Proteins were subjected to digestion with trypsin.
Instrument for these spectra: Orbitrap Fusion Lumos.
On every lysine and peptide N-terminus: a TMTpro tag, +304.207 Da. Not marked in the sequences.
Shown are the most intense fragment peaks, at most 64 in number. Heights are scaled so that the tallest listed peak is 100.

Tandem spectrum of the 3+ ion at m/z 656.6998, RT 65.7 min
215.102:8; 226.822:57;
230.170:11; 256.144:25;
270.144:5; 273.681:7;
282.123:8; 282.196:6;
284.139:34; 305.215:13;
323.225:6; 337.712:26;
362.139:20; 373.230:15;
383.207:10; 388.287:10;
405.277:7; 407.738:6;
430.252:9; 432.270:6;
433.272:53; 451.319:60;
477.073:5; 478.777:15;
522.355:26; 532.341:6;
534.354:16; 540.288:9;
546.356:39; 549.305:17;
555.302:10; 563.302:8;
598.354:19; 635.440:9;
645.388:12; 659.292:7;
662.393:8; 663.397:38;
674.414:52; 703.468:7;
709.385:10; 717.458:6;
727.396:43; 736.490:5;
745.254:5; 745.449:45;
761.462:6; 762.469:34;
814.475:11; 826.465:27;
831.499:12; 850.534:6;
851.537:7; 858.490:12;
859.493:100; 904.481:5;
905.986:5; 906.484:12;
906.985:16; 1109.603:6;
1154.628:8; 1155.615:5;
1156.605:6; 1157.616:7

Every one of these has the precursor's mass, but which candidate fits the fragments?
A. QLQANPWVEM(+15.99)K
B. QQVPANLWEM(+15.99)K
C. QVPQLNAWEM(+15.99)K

A

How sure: confident, 99%
Identified fragments:
256.144,internal PW-CO
284.139,internal PW
305.215,tag ion
383.207,internal PWV
405.277,a1
433.272,b1
451.319,y1
534.354,y2-CH4SO
546.356,b2
555.302,y6++
598.354,y2
663.397,y3-CH4SO
674.414,b3
709.385,y3-H2O
717.458,a4
727.396,y3
745.449,b4
762.469,y4-CH4SO
826.465,y4
831.499,a5
859.493,b5
1109.603,y6